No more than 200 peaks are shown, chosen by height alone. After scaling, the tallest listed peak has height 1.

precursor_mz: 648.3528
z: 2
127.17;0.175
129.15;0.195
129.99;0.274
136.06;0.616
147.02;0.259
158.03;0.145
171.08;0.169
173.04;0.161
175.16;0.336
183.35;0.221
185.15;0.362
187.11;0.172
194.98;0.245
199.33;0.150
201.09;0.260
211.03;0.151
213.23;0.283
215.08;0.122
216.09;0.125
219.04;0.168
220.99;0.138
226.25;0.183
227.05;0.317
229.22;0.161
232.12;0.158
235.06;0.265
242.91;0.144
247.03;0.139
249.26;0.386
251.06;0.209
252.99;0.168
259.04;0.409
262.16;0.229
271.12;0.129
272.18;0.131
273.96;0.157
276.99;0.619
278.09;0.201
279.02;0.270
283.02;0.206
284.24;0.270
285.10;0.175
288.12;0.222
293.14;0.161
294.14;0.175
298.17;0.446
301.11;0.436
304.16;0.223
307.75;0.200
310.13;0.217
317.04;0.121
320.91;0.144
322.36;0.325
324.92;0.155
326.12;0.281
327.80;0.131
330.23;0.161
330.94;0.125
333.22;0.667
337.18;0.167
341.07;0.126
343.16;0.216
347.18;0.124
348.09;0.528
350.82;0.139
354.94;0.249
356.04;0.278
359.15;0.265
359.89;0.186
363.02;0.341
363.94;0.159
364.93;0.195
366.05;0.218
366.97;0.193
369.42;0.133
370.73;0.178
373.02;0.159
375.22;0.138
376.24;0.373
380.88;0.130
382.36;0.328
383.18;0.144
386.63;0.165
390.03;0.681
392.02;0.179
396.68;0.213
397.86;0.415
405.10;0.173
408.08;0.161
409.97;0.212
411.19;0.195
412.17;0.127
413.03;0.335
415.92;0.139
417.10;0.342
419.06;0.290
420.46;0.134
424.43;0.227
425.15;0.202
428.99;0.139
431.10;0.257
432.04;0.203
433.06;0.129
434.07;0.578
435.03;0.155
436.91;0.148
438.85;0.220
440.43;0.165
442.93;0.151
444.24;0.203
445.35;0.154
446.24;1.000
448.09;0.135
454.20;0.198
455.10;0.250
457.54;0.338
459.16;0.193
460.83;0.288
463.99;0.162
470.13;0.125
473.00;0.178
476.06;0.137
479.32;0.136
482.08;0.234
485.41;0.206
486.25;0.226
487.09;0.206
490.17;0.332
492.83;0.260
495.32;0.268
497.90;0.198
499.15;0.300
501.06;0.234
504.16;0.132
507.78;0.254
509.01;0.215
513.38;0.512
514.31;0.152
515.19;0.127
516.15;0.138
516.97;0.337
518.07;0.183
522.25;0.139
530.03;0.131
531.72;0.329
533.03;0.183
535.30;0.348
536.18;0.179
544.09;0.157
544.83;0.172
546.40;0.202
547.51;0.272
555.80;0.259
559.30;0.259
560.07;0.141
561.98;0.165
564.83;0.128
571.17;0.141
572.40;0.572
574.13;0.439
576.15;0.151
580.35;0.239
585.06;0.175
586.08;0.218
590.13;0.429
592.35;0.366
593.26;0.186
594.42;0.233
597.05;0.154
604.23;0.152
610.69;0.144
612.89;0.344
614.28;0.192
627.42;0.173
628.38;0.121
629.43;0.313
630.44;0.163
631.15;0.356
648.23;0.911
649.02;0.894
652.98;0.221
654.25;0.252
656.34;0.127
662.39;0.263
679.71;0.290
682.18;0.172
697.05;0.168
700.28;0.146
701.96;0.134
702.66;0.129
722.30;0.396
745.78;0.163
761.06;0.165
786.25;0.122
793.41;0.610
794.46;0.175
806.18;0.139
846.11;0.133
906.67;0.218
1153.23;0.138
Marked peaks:
147.02 → y1 +K
333.22 → y3 +GE
446.24 → y4 +L
559.30 → y5 +L
722.30 → y6 +Y
793.41 → y7 +A
276.99 → b2 +M[Oxidation]E
390.03 → b3 +L
574.13 → b5 +LA
136.06 → Y immonium
794.46 → y7 isotope
Candidate peptides:
1. M[Oxidation]ELLAYLLGEK | confident
Chemical formula: C59H98N12O18S | Calculated mass: 1294.6843 Da | Mass error: +5.2 ppm | Species: Rattus norvegicus | Stretches of unproven order: M1-E2, G9-E10

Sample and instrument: Species: Rattus norvegicus. Sample conditions: strain: Sprague Dawley; material: ventral tegmental area tissue; extract: RIPA lysate, SDS-PAGE in-gel trypsin digest. The measurements were made on Orbitrap Fusion Lumos. Fragments were measured at unit resolution, so match them within 0.5 m/z.